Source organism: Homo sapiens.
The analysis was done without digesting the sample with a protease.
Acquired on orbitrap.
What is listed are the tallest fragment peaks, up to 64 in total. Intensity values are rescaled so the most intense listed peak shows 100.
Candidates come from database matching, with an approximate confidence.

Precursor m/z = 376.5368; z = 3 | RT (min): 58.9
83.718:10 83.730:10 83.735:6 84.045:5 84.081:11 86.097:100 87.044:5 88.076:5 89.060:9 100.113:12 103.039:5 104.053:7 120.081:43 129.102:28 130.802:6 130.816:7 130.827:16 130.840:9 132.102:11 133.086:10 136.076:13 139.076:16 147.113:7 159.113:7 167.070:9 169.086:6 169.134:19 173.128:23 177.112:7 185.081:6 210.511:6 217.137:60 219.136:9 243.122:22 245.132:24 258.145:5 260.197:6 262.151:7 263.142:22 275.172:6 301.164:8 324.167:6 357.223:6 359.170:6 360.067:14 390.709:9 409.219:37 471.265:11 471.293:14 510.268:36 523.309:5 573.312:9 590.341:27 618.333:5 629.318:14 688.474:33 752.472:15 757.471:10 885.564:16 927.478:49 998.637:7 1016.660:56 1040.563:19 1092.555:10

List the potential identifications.
SLRNFTSRF
Match confidence: 99%

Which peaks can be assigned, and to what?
{"immonium L/I": 86.097, "y7": 927.478, "immonium F": 120.081, "y3": 409.219, "y4": 510.268, "a5": 590.341, "a2": 173.128, "y8": 1040.563, "b4": 471.265, "b3": 357.223, "b5": 618.333}

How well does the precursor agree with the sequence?
The error is +0.2 ppm relative to the theoretical m/z of 376.5367.